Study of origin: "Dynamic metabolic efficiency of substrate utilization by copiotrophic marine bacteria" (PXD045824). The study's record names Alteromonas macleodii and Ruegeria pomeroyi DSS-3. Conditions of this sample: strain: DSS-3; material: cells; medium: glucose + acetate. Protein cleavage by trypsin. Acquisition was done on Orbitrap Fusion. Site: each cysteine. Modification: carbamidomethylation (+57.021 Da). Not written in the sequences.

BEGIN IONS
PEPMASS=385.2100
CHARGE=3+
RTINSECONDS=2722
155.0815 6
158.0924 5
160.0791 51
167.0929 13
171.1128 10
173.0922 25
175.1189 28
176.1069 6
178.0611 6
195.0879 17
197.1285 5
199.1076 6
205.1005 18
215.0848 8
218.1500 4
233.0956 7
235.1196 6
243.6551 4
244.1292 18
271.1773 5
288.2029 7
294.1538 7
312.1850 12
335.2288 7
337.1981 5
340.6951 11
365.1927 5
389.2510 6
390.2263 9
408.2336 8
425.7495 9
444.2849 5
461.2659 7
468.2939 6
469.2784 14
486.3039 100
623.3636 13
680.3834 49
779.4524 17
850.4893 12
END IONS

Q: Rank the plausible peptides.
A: MTAAVGHPTLR
Conf.: 99%
Alternatives: nothing close

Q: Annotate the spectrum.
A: 155.0815 = int. TA-H2O, 158.0924 = y1-NH3, 167.0929 = int. GH-CO, 171.1128 = int. AV, 173.0922 = int. TA, 175.1189 = y1, 195.0879 = int. GH, 199.1076 = int. PT, 205.1005 = a2, 215.0848 = b2-H2O, 233.0956 = b2, 235.1196 = int. HP, 243.6551 = y4++, 244.1292 = int. TAA, 271.1773 = y2-NH3, 288.2029 = y2, 294.1538 = int. VGH, 312.1850 = y5++, 340.6951 = y6++, 365.1927 = int. AVGH, 389.2510 = y3, 390.2263 = y7++, 425.7495 = y8++, 461.2659 = y9++, 468.2939 = y4-H2O, 469.2784 = y4-NH3, 486.3039 = y4, 623.3636 = y5, 680.3834 = y6, 779.4524 = y7, 850.4893 = y8

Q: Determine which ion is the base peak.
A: The peak at m/z 486.3039 comes from y4, that is, the last 4 residues (PTLR), charge 1+.

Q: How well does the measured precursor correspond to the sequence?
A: Calc. m/z 385.2097, error +0.7 ppm.

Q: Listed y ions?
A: y1, y2, y3, y4, y5, y6, y7, y8 and y9.

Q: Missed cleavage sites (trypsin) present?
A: Missed sites: 0.